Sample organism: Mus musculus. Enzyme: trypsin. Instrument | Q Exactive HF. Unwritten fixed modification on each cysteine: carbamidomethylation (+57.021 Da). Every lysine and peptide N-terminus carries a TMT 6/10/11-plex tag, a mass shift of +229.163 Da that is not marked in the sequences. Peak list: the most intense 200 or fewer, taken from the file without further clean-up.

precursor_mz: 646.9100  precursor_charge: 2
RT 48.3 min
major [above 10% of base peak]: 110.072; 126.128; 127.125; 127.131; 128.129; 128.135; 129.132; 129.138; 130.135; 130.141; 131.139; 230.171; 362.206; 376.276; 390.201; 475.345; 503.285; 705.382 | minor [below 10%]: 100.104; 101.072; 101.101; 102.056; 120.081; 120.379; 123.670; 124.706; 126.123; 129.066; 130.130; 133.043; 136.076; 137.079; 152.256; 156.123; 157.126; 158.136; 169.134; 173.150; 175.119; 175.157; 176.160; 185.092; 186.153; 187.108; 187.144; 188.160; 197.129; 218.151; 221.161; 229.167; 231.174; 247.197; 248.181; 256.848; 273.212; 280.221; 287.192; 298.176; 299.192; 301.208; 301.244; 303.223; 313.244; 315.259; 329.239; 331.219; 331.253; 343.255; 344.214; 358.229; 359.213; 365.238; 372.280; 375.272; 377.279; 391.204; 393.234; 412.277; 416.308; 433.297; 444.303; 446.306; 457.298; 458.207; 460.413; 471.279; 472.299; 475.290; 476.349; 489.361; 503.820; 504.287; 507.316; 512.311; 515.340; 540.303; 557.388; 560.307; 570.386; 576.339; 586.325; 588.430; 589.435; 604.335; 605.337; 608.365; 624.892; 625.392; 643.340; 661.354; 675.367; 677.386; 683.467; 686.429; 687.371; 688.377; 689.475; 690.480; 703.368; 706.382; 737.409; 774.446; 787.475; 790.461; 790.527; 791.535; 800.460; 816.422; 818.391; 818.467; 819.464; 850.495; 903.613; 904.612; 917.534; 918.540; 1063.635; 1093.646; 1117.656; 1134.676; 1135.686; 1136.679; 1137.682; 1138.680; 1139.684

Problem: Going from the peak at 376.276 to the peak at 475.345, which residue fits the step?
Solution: The two peaks differ by 99.069; this matches valine (V), residue mass 99.068.

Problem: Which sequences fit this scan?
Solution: CLTTIVK
Posterior probability: 0.90
Could also be: none found

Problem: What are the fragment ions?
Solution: 376.276 = y1 +K | 475.345 = y2 +V | 588.430 = y3 +I | 689.475 = y4 +T | 790.527 = y5 +T | 903.613 = y6 +L | 390.201 = b1 +C | 503.285 = b2 +L | 604.335 = b3 +T | 705.382 = b4 +T | 818.467 = b5 +I | 917.534 = b6 +V | 586.325 = b3-H2O | 687.371 = b4-H2O | 800.460 = b5-H2O | 362.206 = a1 | 475.290 = a2 | 576.339 = a3 | 677.386 = a4 | 133.043 = Imm-C(cam) | 230.171 = cleaved tag | 126.123 = reporter | 126.128 = reporter | 127.125 = reporter | 127.131 = reporter | 128.129 = reporter | 128.135 = reporter | 129.132 = reporter | 129.138 = reporter | 130.130 = reporter | 130.135 = reporter | 130.141 = reporter | 131.139 = reporter | 231.174 = cleaved tag isotope | 377.279 = y1 isotope | 391.204 = b1 isotope | 476.349 = y2 isotope | 504.287 = b2 isotope | 589.435 = y3 isotope | 605.337 = b3 isotope | 688.377 = b4-H2O isotope | 690.480 = y4 isotope | 706.382 = b4 isotope | 791.535 = y5 isotope | 819.464 = b5 isotope | 904.612 = y6 isotope | 918.540 = b6 isotope

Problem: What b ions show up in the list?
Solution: b1, b2, b3, b4, b5 and b6.

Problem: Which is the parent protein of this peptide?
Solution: Annexin A1 (Anxa1, P10107), residues 263 to 269.

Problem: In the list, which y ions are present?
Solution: y1, y2, y3, y4, y5 and y6.

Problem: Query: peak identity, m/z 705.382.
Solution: m/z 705.382 is due to b4, that is, the first 4 residues (CLTT), charge 1+.